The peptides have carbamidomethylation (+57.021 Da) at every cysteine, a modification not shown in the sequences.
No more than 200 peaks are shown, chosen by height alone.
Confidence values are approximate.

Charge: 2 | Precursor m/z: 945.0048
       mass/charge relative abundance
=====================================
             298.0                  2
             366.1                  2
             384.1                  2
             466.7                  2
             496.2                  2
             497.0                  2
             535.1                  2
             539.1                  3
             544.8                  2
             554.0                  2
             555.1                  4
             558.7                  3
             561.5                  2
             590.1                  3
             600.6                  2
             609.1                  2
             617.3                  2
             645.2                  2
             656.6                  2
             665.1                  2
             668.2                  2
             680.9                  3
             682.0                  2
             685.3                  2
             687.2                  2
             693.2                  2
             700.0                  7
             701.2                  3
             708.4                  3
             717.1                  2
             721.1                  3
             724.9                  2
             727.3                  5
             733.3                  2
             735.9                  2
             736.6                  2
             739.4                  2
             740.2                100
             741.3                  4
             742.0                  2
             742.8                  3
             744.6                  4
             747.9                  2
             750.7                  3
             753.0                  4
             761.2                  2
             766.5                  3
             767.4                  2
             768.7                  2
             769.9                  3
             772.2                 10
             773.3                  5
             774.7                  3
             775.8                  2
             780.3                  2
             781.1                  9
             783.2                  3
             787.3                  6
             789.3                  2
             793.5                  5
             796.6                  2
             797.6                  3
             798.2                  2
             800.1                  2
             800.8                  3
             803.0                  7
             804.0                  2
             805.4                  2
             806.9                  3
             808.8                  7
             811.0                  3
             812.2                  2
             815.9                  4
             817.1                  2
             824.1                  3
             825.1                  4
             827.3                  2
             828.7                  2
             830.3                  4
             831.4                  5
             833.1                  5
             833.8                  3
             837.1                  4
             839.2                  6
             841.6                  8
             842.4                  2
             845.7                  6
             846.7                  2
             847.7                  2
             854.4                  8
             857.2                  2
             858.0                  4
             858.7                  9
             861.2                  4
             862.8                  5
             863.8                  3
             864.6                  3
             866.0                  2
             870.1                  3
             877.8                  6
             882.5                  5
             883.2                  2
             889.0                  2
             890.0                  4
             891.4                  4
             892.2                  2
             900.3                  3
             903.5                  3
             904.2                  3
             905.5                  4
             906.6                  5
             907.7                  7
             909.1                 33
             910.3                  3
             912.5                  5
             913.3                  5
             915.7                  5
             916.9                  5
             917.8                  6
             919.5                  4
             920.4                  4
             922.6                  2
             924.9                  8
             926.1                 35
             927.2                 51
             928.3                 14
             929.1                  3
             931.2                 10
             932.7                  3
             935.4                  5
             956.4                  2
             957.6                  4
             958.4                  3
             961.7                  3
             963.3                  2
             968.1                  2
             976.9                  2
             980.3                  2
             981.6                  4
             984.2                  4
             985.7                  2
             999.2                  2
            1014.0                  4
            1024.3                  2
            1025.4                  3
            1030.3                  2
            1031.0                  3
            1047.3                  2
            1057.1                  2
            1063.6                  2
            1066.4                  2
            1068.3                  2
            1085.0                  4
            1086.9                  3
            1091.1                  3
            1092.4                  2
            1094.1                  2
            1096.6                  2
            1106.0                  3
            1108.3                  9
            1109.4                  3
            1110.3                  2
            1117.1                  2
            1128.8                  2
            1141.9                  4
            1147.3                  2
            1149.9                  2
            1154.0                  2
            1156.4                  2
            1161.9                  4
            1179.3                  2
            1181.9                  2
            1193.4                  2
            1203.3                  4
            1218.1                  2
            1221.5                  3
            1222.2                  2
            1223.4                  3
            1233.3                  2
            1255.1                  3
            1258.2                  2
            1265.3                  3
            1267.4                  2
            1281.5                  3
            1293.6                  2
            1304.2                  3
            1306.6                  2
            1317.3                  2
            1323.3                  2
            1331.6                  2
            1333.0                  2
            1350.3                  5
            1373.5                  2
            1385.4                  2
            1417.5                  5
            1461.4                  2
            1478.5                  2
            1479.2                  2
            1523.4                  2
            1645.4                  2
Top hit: VVVLQEIQAQYNEVEK
Reliability: strong
Mods: none
Precursor mass error: +0.5 ppm
Matched intensity: 20%
Bond coverage: 3 of 15
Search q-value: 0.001
Protein match: Nucleosome assembly protein (KP509_17G078800, A0A8T2SZV1)
Residues: 54-69
Species: Ceratopteris richardii
Neutral mass: 1887.995 Da
Order not fixed by the main ion series: V1-L4, E6-A9, Q10-K16
Labelled peaks: {"539.1": "b5", "740.2": "y12^2", "781.1": "y6 or b7", "909.1": "y7", "910.3": "y7 isotope", "1108.3": "y9 or b10", "1203.3": "y10-H2O", "1350.3": "y11"}

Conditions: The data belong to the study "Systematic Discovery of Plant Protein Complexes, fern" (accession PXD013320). Organism(s): Ceratopteris richardii. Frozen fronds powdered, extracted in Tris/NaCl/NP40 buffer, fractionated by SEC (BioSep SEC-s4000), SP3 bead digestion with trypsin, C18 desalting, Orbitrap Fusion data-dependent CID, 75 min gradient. Sample details: run type: fraction series; material: frond extract; extract: native extract, size exclusion chromatography. Proteolysis: trypsin. Spectra were acquired on Orbitrap Fusion. MS2 resolution: low (0.5 m/z tolerance).